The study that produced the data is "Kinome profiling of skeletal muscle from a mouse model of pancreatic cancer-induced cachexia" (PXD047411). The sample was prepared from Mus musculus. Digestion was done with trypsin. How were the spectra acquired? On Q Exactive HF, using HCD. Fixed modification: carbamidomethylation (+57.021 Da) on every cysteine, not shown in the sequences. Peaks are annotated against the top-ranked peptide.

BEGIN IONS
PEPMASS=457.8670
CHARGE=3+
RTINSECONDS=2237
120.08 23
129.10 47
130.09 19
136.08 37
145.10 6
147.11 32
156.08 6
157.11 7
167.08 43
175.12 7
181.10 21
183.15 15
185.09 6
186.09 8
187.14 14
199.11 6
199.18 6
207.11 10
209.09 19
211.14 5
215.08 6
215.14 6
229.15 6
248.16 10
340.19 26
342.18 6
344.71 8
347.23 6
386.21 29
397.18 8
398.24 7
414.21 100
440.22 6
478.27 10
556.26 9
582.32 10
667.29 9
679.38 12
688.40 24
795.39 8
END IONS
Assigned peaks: 120.08: Imm-F, 129.10: y1-18, 130.09: y1-17, 147.11: y1, 556.26: y9^2, 667.29: y5, 795.39: y6
Putative peptide: EMANMKEDFEK
Confidence: very likely
Modifications: none | Molecular formula: C57H90N14O21S2 | Mass error: -4.0 ppm | Matched intensity: 23% | Bonds covered: 4 of 10 | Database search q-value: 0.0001 | Protein: Myosin-4 (Myh4, Q5SX39) | Species: Mus musculus | Neutral mass: 1370.579 Da